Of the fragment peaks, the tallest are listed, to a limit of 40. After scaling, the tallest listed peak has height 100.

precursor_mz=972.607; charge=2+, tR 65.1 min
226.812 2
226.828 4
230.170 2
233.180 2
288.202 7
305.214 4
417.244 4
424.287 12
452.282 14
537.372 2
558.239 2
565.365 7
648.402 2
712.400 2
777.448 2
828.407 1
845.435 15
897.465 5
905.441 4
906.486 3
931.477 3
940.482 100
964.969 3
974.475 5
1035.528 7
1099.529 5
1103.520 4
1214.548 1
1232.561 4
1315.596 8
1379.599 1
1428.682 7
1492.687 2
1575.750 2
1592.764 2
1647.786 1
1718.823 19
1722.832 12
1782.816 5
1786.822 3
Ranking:
* [+304.2071]-VWVVEGSK[+304.2071]K[+304.2071]: uncertain, 60%
Observed mass: 1943.199 Da
Interpreted peaks: cleaved tag at 305.214
Further peaks fit a co-eluting peptide: [+304.2071]-FLM[+15.9949]EEEPTTEEIR [z=2] - y2 at 288.202; y3 at 417.244; b2 at 565.365; b3 at 712.400; y7 at 845.435; y8 at 974.475; b6 at 1099.529; y9 at 1103.520; y10 at 1232.561; y11 at 1379.599; y12 at 1492.687

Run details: Digestion: trypsin. For these measurements the instrument was Orbitrap Fusion Lumos.